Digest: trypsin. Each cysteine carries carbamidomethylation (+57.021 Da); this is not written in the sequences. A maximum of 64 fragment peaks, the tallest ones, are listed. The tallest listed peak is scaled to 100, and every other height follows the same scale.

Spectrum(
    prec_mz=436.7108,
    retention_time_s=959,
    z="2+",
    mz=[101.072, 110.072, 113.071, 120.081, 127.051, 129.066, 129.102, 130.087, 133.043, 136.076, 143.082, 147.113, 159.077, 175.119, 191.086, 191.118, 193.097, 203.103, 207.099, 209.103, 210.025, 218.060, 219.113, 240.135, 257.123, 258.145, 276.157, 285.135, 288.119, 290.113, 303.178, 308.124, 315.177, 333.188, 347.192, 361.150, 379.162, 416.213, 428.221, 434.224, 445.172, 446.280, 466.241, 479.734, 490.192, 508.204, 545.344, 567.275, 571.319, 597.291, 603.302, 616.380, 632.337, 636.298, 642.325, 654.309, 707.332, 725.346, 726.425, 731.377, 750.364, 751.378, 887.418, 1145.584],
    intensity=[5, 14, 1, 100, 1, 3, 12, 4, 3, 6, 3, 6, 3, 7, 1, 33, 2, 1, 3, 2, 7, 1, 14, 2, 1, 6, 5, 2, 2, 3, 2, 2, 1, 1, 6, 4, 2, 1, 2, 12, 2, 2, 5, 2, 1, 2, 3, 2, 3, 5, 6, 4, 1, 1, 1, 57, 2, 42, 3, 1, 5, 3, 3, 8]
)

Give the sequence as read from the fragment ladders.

The precursor ion (m/z 436.7108, charge 2+) has a neutral mass of 871.407 Da.

y series from the C-terminal end, starting value H2O + H+ (19.018):
y1 147.113: +128.095 = K
y2 276.157: +129.044 = E
y3 347.192: +71.035 = A
y4 434.224: +87.032 = S
y5 597.291: +163.067 = Y
y6 654.309: +57.018 = G
y7 725.346: +71.037 = A
Subtracting the last y ion from MH+: 147.07 = F

The peptide FAGYSAEK is the match, with a theoretical mass of 871.408 Da.

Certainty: firm, 99%
Labelled peaks: 120.081 (immonium F) | 654.309 (y6) | 725.346 (y7) | 191.118 (a2) | 219.113 (b2) | 129.102 (y1-18) | 434.224 (y4) | 347.192 (y3) | 147.113 (y1) | 136.076 (immonium Y) | 258.145 (y2-18) | 597.291 (y5) | 276.157 (y2) | 101.072 (internal-AG-28) | 130.087 (y1-17) | 290.113 (internal-GYS-18) | 159.077 (internal-SA) | 129.066 (internal-AG) | 308.124 (internal-GYS) | 209.103 (y4-17^2+) | 288.119 (internal-SAE) | 379.162 (internal-AGYS) | 707.332 (y7-18) | 636.298 (y6-18) | 416.213 (y4-18)